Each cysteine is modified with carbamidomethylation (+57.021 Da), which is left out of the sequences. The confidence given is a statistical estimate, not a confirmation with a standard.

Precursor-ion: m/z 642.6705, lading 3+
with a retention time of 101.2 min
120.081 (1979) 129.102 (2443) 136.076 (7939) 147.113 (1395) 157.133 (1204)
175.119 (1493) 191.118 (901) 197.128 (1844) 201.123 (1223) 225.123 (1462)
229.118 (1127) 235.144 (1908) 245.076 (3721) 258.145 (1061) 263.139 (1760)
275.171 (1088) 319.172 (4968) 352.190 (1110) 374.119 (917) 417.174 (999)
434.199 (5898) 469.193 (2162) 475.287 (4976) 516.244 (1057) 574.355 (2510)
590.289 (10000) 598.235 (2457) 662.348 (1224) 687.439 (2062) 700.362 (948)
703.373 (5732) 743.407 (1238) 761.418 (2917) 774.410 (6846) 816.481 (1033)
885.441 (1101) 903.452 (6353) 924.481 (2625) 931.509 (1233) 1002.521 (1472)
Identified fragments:
ion	m/z
y1	175.119
y3	319.172
y4	434.199
y5	590.289
y6	703.373
y6^2	352.190
y7	774.410
y8	903.452
y9	1002.521
b6	662.348
b7	761.418
b8	924.481
y4-17	417.174
y8-18	885.441
b7-18	743.407
int TV	201.123
int VE	229.118
int VY-28	235.144
int VY	263.139
Imm-F	120.081
Imm-Y	136.076
Peptide candidates:
#1 VKDFATVYVEAIK[Formyl]DSGR [90%]
Cleavages seen: 10 of 16; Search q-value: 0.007; Order not fixed by the main ion series: V1-T6, S15-G16

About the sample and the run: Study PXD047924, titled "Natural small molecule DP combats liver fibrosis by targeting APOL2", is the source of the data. The analysed material came from Homo sapiens. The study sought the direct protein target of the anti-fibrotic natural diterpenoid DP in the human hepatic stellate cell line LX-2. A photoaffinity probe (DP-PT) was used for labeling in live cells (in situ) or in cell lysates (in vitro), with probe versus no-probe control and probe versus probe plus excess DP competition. Recorded for this sample: strain: LX-2; material: hepatic stellate cells (live-cell labeling); comparison: 20 µM DP-PT probe versus 20 µM DP-PT probe plus 100 µM DP. Digestion protease: trypsin. Mass spectrometer: Q Exactive. Fragmentation method: HCD.